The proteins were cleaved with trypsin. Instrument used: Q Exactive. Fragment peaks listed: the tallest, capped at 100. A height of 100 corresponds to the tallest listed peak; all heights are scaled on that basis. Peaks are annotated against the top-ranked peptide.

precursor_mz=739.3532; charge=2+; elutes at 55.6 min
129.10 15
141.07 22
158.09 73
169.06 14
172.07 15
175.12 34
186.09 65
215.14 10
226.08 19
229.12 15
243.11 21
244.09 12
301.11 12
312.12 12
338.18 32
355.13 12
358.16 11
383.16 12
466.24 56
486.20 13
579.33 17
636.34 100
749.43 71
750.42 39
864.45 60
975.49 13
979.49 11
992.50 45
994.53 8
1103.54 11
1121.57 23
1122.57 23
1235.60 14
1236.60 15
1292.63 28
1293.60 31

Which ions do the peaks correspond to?
y1 +R	175.12
y2 +Y	338.18
y3 +Q	466.24
y4 +I	579.33
y5 +G	636.34
y6 +L	749.43
y7 +D	864.45
y8 +Q	992.50
y9 +E	1121.57
y10 +N	1235.60
y11 +G	1292.63
b2 +NA	186.09
b3 +G	243.11
b5 +NE	486.20
y8-NH3	975.49
y9-H2O	1103.54
b2-NH3	169.06
b3-NH3	226.08
a2	158.09
internal GN	172.07
internal DL	229.12
internal NE	244.09
internal GNE	301.11
y9 iso1	1122.57
y10 iso1	1236.60

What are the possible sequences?
* NAGNEQDLGIQYR (confidence 0.99)

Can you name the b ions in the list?
b2, b3 and b5.

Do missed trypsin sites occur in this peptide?
It has none.